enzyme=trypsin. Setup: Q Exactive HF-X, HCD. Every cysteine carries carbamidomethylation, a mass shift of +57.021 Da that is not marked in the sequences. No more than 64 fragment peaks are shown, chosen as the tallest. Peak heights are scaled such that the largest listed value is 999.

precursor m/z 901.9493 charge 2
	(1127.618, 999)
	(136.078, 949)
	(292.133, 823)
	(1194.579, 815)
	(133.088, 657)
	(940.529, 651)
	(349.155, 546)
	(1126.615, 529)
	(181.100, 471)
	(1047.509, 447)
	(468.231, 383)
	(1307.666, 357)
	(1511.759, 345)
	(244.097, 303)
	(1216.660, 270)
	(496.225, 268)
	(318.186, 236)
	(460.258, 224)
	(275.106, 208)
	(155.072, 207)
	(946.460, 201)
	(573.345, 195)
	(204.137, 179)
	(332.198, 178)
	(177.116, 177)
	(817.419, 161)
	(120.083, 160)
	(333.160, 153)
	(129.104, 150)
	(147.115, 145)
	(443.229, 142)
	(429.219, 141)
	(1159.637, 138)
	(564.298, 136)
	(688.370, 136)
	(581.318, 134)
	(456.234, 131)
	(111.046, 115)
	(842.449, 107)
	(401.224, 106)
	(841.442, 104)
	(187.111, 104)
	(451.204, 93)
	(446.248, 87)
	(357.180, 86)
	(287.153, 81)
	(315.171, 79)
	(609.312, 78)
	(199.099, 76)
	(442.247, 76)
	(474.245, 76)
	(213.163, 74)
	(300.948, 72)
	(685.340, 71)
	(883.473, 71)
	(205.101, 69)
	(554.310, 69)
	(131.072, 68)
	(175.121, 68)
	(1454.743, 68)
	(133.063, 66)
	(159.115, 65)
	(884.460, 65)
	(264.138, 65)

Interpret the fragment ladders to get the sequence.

The precursor at m/z 901.9493 with charge 2+ has a neutral mass of 1801.884 Da.

The y series is read from the C-terminus and starts from water plus a proton (19.018):
y1 147.115: +128.097 = K
y2 204.137: +57.022 = G
y3 332.198: +128.061 = Q
y4 460.258: +128.060 = Q
y5 573.345: +113.087 = L/I
y6 688.370: +115.025 = D
y7 817.419: +129.049 = E
y8 946.460: +129.041 = E
y9 1047.509: +101.049 = T
y10 1194.579: +147.070 = F
y11 1307.666: +113.087 = L/I
y12 1454.743: +147.077 = F
y13 1511.759: +57.016 = G
Final y -> MH+: 291.13 = a gap that could be Q + Y

b fragments, read from the N-terminus, starting with one proton (1.007):
b2 292.133: +291.126 = a gap that could be Q + Y
b3 349.155: +57.022 = G
b4 496.225: +147.070 = F
b5 609.312: +113.087 = L/I

Combined: [291.126 Da]GFLFTEEDLQQGK. These steps give only the mass of each gap. L is written for L/I.

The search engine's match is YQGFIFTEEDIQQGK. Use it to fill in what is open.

Gap 291.126 -> YQ (291.122)
Peptide mass: 1801.852 Da (calculated).

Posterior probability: 99%
Matched peaks:
m/z 147.115: y(1)
m/z 204.137: y(2)
m/z 332.198: y(3)
m/z 460.258: y(4)
m/z 573.345: y(5)
m/z 688.370: y(6)
m/z 817.419: y(7)
m/z 946.460: y(8)
m/z 1047.509: y(9)
m/z 1194.579: y(10)
m/z 1307.666: y(11)
m/z 1454.743: y(12)
m/z 1511.759: y(13)
m/z 292.133: b(2)
m/z 349.155: b(3)
m/z 496.225: b(4)
m/z 609.312: b(5)
m/z 129.104: y(1)-H2O
m/z 187.111: y(2)-NH3
m/z 315.171: y(3)-NH3
m/z 442.247: y(4)-H2O
m/z 443.229: y(4)-NH3
m/z 275.106: b(2)-NH3
m/z 264.138: a(2)
m/z 468.231: a(4)
m/z 581.318: a(5)
m/z 205.101: int. GF
m/z 318.186: int. GFI
m/z 333.160: int. QGF
m/z 357.180: int. DIQ
m/z 446.248: int. QGFI
m/z 120.083: imm(F)
m/z 136.078: imm(Y)